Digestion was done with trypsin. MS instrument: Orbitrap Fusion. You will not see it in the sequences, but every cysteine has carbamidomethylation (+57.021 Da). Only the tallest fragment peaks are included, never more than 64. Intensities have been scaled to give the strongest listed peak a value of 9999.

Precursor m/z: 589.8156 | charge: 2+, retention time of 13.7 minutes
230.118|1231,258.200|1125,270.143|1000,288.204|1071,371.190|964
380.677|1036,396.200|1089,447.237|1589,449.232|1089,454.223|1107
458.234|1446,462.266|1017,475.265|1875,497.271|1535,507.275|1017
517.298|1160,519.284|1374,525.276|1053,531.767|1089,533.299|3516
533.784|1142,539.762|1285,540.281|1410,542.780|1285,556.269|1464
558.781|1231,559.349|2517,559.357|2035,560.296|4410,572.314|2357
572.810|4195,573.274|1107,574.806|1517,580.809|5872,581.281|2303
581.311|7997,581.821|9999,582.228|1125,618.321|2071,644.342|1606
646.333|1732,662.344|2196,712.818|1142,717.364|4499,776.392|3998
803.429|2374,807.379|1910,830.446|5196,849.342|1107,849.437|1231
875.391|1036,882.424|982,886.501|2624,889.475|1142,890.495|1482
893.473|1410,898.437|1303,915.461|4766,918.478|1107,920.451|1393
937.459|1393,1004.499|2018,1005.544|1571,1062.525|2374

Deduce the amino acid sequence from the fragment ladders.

At charge 2+, a precursor m/z of 589.8156 gives a neutral mass of 1177.617 Da.

y series read C-terminus first; origin at water plus a proton (19.018):
y? 462.266: +443.248 = a stretch that the mass alone does not identify
y? 533.299: +71.033 = A
y? 662.344: +129.045 = E
y? 776.392: +114.048 = N
How far from the last y ion to MH+? 402.23 = a stretch that the mass alone does not identify

b ladder from the N-terminus, baseline proton = 1.007:
b? 517.298: +516.291 = a stretch that the mass alone does not identify
b? 646.333: +129.035 = E
b? 717.364: +71.031 = A
b? 830.446: +113.082 = L/I
b? 1004.499: +174.053 = possibly S + S
Subtract the last b ion from the whole peptide (MH+, less water): 156.11 = R

From these steps alone: [402.23]NEAL[174.053]R. Read L as L or I.

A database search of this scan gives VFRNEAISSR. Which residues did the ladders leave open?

Gap 402.23 -> VFR (402.238)
Gap 174.053 -> SS (174.064)
The whole peptide comes to 1177.620 Da, against 1177.617 measured.

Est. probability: 99%
Fragment annotation:
mz,ion
581.311,precursor-NH3^2+
580.809,precursor-H2O^2+
830.446,b7
915.461,y8-NH3
717.364,b6
776.392,y7
533.299,y5
1062.525,y9-NH3
662.344,y6
1004.499,b9
646.333,b5
644.342,y6-H2O
458.234,y8-NH3^2+
540.281,y9^2+
517.298,b4
531.767,y9-NH3^2+
462.266,y4